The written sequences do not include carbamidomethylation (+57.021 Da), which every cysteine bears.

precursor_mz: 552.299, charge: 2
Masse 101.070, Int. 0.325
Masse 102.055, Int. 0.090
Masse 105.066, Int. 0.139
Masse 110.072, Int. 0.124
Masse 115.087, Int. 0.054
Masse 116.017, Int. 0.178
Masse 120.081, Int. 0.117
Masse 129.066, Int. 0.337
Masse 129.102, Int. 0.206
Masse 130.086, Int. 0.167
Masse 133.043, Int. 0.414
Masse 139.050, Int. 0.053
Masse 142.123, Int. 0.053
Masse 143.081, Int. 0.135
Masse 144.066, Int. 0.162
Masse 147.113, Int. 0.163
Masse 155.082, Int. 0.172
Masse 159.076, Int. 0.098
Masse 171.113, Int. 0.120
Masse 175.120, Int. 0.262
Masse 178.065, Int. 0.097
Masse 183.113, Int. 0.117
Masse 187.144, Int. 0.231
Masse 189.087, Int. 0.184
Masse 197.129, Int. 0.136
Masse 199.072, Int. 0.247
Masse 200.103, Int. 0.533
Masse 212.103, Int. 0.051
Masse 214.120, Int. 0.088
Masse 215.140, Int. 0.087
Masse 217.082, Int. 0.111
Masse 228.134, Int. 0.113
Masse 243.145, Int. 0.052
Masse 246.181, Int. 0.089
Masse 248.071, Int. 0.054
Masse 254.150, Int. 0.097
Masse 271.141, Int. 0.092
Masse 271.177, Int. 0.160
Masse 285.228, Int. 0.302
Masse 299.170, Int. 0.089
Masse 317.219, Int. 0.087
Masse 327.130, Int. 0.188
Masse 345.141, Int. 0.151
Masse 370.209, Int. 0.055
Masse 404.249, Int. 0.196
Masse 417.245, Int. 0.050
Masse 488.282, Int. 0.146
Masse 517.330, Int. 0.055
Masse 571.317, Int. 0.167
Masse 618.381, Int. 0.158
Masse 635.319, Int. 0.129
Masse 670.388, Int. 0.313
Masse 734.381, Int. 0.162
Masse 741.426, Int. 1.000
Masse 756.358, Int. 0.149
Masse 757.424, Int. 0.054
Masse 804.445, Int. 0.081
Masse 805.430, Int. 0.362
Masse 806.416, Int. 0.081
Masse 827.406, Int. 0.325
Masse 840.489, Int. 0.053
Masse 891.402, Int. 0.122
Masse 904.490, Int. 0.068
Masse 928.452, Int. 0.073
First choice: AGAVAVM[Oxidation]ALER, probability 0.99
Modifications: oxidation on M7 | Explained intensity: 41% | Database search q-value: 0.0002 | Observed mass: 1102.583 Da
Peaks accounted for: 175.12 = y1, 417.25 = y3, 488.28 = y4, 635.32 = y5, 734.38 = y6, 805.43 = y7, 904.49 = y8, 129.07 = b2, 200.10 = b3, 299.17 = b4, 370.21 = b5, 571.32 = y5-64, 670.39 = y6-64, 741.43 = y7-64, 101.07 = a2, 271.18 = a4, 228.13 = internal GAV, 102.06 = Imm-E
Likely interfering peptide: DTQVSCCGETLSAVK, charge 3, m/z 552.25; its peaks: 147.11 = y1, 217.08 = b2, 246.18 = y2, 317.22 = y3, 345.14 = b3, 404.25 = y4, 618.38 = y6, 804.45 = y8

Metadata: Sample conditions: organism: Treponema pedis; material: cell pellet. Protease for the digest: trypsin. Data acquired on Q Exactive.